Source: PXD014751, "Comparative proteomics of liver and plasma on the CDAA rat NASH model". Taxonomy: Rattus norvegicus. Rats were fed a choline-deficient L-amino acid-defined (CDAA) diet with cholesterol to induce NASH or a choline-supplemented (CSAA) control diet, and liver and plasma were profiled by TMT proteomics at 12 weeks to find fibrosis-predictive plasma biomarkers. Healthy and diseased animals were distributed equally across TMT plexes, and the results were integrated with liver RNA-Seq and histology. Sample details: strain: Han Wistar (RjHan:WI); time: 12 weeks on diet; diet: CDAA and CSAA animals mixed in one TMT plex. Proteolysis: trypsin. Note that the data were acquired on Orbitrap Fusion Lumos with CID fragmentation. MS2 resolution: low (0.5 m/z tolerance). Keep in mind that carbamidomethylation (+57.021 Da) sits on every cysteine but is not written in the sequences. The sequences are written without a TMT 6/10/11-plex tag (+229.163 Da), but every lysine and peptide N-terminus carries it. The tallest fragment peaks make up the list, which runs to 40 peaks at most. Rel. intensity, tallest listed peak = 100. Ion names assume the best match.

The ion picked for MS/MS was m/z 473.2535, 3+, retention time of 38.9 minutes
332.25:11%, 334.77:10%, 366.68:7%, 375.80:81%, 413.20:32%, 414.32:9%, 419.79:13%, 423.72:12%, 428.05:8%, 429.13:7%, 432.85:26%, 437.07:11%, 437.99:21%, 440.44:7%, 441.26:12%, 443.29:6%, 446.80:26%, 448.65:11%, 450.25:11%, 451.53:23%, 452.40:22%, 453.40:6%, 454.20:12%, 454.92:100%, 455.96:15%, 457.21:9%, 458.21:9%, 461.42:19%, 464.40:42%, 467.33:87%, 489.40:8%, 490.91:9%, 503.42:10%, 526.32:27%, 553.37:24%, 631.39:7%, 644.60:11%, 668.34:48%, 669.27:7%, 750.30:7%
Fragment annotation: {"413.20": "y3+", "526.32": "y4+", "332.25": "y5++", "750.30": "y6+", "375.80": "y6++", "454.20": "b2+", "553.37": "b3+", "668.34": "b4+", "334.77": "b4++", "446.80": "b6++", "503.42": "b7++", "366.68": "y6-H2O++", "467.33": "prec-H2O+++", "414.32": "y3+ isotope", "669.27": "b4+ isotope"}
Call: SHVDSHLHTR
Confidence: 0.99
Mods: only the fixed ones
Monoisotopic mass: 1416.7425 Da
Bond coverage: 6 of 9
Source protein: Aminomethyltransferase (Amt, Q5XI85)
Protein positions: 64-73
Protein's organism: Rattus norvegicus
Precursor neutral mass: 1416.739 Da
Specificity: one end was not made by the enzyme
Order taken from the database: S1-H2, H8-R10